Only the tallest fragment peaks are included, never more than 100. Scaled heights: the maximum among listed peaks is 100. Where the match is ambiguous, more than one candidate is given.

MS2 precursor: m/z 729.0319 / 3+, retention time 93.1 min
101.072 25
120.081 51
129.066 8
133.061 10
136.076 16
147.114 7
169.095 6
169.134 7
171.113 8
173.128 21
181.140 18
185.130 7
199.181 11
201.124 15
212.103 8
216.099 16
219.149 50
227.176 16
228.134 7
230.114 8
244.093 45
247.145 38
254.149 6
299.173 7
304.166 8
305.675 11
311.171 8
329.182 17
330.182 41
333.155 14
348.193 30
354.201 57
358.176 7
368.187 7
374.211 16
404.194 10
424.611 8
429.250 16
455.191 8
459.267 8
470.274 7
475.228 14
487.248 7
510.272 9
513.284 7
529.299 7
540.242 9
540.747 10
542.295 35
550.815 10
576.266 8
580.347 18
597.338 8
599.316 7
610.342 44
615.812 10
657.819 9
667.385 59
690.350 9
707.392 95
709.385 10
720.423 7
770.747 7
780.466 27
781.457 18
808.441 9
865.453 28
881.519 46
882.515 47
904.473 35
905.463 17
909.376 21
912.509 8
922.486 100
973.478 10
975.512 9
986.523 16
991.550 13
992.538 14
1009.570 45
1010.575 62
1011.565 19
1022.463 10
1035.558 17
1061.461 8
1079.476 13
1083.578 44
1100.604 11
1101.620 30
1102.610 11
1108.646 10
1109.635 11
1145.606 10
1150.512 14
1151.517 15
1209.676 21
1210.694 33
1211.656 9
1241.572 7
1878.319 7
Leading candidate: FGQAATM[+15.9949]EGIGAIGGTPPAFNR[+6.0201] 99%
Mods: oxidation on M7 and a heavy SILAC label on R22 | Theoretical neutral mass: 2184.0729 Da | Intensity explained: 36% | Backbone bonds with an ion: 14 of 21 | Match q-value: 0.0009 | Protein: Non-POU domain-containing octamer-binding protein (NONO, Q15233)
Fragment assignments: y(1) +R[+6.0201] at 181.140; y(4) +AFN at 513.284; y(5) +P at 610.342; y(5) 2+ at 305.675; y(6) +P at 707.392; y(6) 2+ at 354.201; y(7) +T at 808.441; y(8) +G at 865.453; y(9) +G at 922.486; y(10) +I at 1035.558; b(3) +FGQ at 333.155; b(4) +A at 404.194; b(5) +A at 475.228; b(9) at 909.376; b(10) +I at 1022.463; b(11) +G at 1079.476; b(12) +A at 1150.512; y(9)-H2O at 904.473; y(9)-NH3 at 905.463; y(12)-H2O at 1145.606; b(11)-H2O at 1061.461; GGT internal at 216.099; GIG internal at 228.134; GIGA internal at 299.173; IGGT internal at 329.182; immonium Q at 101.072; immonium F at 120.081; b(12) 13C at 1151.517

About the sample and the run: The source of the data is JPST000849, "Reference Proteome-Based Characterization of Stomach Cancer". The material is from Homo sapiens. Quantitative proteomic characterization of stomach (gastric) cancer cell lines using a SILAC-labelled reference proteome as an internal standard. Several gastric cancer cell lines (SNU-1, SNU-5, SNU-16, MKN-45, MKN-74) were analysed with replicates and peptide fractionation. Conditions of this sample: strain: MKN-45; material: cells; health: stomach cancer; fraction: fraction 7. The protease here was trypsin. Fragmentation by HCD; spectra measured on Q Exactive.